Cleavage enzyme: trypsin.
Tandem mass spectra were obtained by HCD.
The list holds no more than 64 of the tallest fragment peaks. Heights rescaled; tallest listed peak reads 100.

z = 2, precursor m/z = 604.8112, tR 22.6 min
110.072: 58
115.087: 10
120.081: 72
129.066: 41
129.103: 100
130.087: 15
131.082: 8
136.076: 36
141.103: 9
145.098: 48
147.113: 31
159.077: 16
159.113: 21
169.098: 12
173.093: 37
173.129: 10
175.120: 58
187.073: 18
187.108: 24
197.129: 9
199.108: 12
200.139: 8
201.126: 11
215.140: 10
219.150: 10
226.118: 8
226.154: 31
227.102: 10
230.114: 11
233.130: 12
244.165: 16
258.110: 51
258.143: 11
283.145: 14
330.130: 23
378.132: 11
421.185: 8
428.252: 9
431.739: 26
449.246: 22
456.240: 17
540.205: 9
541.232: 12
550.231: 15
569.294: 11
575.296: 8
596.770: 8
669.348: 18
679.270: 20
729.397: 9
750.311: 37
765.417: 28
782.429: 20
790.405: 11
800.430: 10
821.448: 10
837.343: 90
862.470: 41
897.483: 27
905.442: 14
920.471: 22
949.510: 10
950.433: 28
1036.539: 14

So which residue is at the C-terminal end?
Lysine, K.

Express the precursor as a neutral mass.
Evaluating 2 × (m/z − 1.00728) gives 1207.608 Da.

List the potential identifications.
- TASSPPVTSSFK, almost certain

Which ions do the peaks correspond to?
imm. F at 120.081; y(1)-H2O+ at 129.103; y(1)-NH3+ at 130.087; a(2)+ at 145.098; y(1)+ at 147.113; b(2)+ at 173.093; y(8)++ at 431.739; y(5)+ at 569.294; y(7)+ at 765.417; y(8)+ at 862.470; y(9)+ at 949.510; y(10)+ at 1036.539
Looks chimeric with: AGELSAEEMDR, charge 2, m/z 604.27; its peaks: b(2)+ at 129.066; y(1)+ at 175.120; b(3)+ at 258.110; y(3)+ at 421.185; y(4)+ at 550.231; y(5)+ at 679.270; y(6)+ at 750.311; y(7)+ at 837.343; y(8)+ at 950.433